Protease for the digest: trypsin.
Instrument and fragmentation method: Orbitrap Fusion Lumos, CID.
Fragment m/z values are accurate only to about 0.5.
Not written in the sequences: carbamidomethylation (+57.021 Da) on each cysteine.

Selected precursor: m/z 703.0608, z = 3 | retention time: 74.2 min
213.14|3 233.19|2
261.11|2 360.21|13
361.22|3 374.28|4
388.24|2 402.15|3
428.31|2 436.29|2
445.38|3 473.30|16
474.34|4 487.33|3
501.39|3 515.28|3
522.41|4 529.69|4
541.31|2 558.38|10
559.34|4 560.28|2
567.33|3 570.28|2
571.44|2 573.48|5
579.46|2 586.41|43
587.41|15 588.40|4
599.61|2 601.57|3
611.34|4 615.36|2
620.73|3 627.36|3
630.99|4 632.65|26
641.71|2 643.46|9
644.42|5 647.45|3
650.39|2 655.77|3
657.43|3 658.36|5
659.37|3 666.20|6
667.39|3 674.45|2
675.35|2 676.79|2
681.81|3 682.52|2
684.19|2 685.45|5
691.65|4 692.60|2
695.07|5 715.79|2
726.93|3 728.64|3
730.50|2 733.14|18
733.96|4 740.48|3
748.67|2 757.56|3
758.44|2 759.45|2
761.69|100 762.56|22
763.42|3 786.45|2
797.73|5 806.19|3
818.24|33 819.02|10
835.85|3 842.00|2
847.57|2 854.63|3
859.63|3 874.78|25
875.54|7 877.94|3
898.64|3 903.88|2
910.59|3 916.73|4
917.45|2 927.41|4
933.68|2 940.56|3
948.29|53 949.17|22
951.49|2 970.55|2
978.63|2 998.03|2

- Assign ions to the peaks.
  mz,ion
213.14,b2
360.21,b3
361.22,b3+i
473.30,b4
474.34,b4+i
558.38,y5-17 or a5
586.41,b5
587.41,b5+i
632.65,y17^3
643.46,b6
644.42,b6+i
674.45,y6
733.14,y13^2
761.69,y14^2
818.24,y15^2
847.57,b8
874.78,y16^2
948.29,y17^2

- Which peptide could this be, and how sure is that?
  LVM(+15.99)LLGGFDSIRDVIAFPK
Estimated probability: 99%
Other contenders: none close